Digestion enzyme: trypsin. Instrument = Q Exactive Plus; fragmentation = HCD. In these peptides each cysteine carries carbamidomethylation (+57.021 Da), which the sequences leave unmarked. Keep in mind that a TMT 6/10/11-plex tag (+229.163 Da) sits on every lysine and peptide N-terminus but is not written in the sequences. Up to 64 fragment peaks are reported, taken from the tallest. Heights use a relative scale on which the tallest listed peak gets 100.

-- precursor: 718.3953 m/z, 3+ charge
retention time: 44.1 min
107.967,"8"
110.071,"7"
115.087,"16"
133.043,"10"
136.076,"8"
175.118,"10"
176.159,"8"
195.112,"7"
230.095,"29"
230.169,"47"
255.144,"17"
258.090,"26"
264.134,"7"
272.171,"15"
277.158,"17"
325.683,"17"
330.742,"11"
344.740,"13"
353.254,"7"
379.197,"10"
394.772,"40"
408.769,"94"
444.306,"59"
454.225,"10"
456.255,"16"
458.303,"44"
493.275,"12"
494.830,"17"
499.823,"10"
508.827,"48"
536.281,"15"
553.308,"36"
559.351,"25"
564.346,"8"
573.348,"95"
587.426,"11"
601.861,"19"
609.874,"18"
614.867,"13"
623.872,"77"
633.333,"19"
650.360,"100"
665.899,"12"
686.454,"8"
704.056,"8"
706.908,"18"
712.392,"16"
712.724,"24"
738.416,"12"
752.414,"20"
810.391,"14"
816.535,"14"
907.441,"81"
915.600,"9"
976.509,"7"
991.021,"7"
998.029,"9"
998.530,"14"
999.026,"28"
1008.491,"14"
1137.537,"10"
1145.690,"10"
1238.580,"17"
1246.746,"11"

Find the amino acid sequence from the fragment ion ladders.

The neutral mass calculated from the precursor m/z 718.3953 and charge 3+ is 2152.164 Da.

y ladder, starting at 19.018 for water plus a proton, read from the C-terminus:
y1 175.118: +156.100 = R
y2 272.171: +97.053 = P
y4 456.255: +184.084 = a gap (could be P + S, in either order)
y5 553.308: +97.053 = P
y6 650.360: +97.052 = P
y7 810.391: +160.031 = C(+57.02)
y8 907.441: +97.050 = P
y9 1008.491: +101.050 = T
y10 1137.537: +129.046 = E
y11 1238.580: +101.043 = T
Final y -> MH+: 914.59 = an unassigned stretch

b series, N-terminal end first, starting from the mass of a proton (1.007):
b1 587.426: +586.419 = K(+229.16) with the terminal +229.16
b3 816.535: +229.109 = a gap (could be Q + T, in either order)
b4 915.600: +99.065 = V
b6 1145.690: +230.090 = a gap (could be E + T, or M + V, in either order)
b7 1246.746: +101.056 = T

What the steps support is K(229.109 Da)VTETPCPP(184.084 Da)PR; they leave the rest open.

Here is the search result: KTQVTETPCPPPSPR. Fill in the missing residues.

- TQ: calculated 229.106, observed 229.109
- PS: calculated 184.085, observed 184.084
The whole peptide comes to 2152.172 Da, against 2152.164 measured.

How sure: secure, 99%
Marked peaks:
133.043,imm. C(cam)
175.118,y1
195.112,int. PP
230.095,int. PC-CO
230.169,intact tag
255.144,y2-NH3
258.090,int. PC
272.171,y2
277.158,y5²⁺
325.683,y6²⁺
344.740,b2²⁺
379.197,int. PPPS
408.769,b3²⁺
454.225,y8²⁺
456.255,y4
458.303,b4²⁺
499.823,b5-H2O²⁺
508.827,b5²⁺
536.281,y5-NH3
553.308,y5
564.346,b6-H2O²⁺
573.348,b6²⁺
587.426,b1
614.867,b7-H2O²⁺
623.872,b7²⁺
633.333,y6-NH3
650.360,y6
712.392,parent-H2O³⁺
712.724,parent-NH3³⁺
752.414,b9²⁺
810.391,y7
816.535,b3
907.441,y8
915.600,b4
1008.491,y9
1137.537,y10
1145.690,b6
1238.580,y11
1246.746,b7